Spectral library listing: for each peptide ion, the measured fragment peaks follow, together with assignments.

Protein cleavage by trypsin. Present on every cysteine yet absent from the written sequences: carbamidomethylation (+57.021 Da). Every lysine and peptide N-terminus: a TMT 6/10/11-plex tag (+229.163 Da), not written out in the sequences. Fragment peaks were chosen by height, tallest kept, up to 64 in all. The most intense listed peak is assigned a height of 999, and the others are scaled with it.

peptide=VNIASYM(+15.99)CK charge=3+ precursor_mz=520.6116
112.08 82
112.09 40
112.11 42
119.05 96
120.08 64
125.07 78
132.04 46
133.04 37 imm C(cam)
136.07 999 imm Y
145.07 40
156.62 47
157.08 75
158.09 55
159.08 86 int AS
160.07 99
174.04 36
175.11 80
175.15 49
180.12 40
184.07 37
186.13 47
188.07 83
188.16 56
225.09 40
225.13 49
230.17 245 intact tag
248.18 40
300.22 37
310.57 50
329.24 43 b1
344.25 43
376.27 141 y1
382.13 41
390.12 43
391.70 47
404.24 86
443.28 262 b2
443.80 53
489.35 82
516.31 45
517.28 49
522.82 46
528.37 133 a3
536.30 377 y2
537.31 93
538.30 62
546.78 42
556.36 327 b3
619.34 182 y3-CH4SO
627.40 289 b4
683.35 109 y3
696.42 189 b5-H2O
703.44 42
714.43 259 b5
734.37 37
763.37 77
768.44 155
782.40 41 y4-CH4SO
815.42 42
840.52 46
849.50 66 a6
859.48 53 b6-H2O
868.48 40
877.50 59 b6
How sure: 0.99

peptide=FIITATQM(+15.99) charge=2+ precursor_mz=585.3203
110.07 386
119.08 276
123.05 205
133.09 216
139.09 172
142.09 252
145.10 252
156.07 170
157.13 182
166.05 988 y1
171.10 220
173.09 188
175.11 186
195.07 292
199.18 212
213.09 349
230.17 229
241.13 166
242.13 207
259.07 220
277.10 154
301.18 223
316.09 163
334.17 229
344.23 260
355.71 229
368.18 209
377.23 207 b1
377.28 193
396.16 156
408.73 174
423.25 195
445.10 181
453.74 158
489.36 163
490.29 163
536.31 207
568.30 246
587.44 177
603.40 544 b3
627.35 154
631.87 168
649.37 188
660.46 188
686.45 166
704.46 521 b4
713.50 188
719.39 174
730.42 159
735.36 177
747.50 267 a5
756.44 239
757.48 175 b5-H2O
757.85 283
775.49 999 b5
775.53 184
775.94 297
788.91 152
841.51 168
845.48 170
849.55 195
858.51 236
878.53 182
977.61 253
How sure: 0.90

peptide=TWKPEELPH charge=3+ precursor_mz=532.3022
100.10 171
102.05 127 imm E
110.07 125 imm H
116.07 122
147.04 130
156.08 645 y1
169.13 106
171.11 134
171.11 141
175.12 359
176.12 106
178.07 156
183.98 104
185.07 130
186.13 155
186.15 161
187.11 159
199.11 120
201.07 163
207.12 411
212.11 115
219.03 140
223.52 152
230.17 207 intact tag
236.12 131
253.13 209 y2
331.21 143 b1
331.63 170
337.64 154
367.16 116
386.23 104
406.15 143
407.74 149
408.15 161
416.15 110
437.78 175 b3^2
448.19 111
459.77 115
464.27 112
486.33 115
512.24 139
522.27 146
523.33 123
536.30 110
550.82 268 b5^2
601.35 175
602.86 119
609.74 124
610.71 122
615.35 999 b6^2
657.89 358
658.39 380
671.88 293 b7^2
672.38 391 b7^2 iso1
672.40 124
672.90 188
719.88 116
721.45 172
728.93 112
765.37 155
810.46 119
874.55 179 b3
911.36 265
978.53 119
How sure: 0.95

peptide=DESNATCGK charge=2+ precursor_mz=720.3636
99.11 89
136.08 88
155.13 88
156.12 114
156.12 135
158.12 104
158.13 99
169.09 105
173.15 350
176.16 93
185.06 84
186.15 141
187.15 87
189.16 144
220.15 108
230.16 74
230.17 411 intact tag
248.21 131
345.20 180 b1
376.28 91 y1
433.30 124 y2
446.24 125 a2
474.24 131 b2
539.25 103
552.63 91
561.27 141 b3
593.32 188 y3
593.34 154
611.29 77
640.83 77
674.85 90
675.32 250 b4
677.53 106
688.80 91
694.38 336 y4
695.37 135
698.36 142
699.85 87
702.86 106
706.35 82
711.36 999 precursor-H2O^2
722.32 90
729.32 90 b5-NH3
745.16 91
746.34 124 b5
746.36 179
765.41 304 y5
819.40 177 a6
829.38 88 b6-H2O
847.40 238 b6
879.45 197 y6
879.48 85
916.40 85
950.46 89
966.48 141 y7
966.51 81
1007.43 212 b7
1082.47 76
1095.52 170 y8
1210.56 124
1211.56 166
1282.59 118
1283.59 406
1285.60 409
How sure: 0.99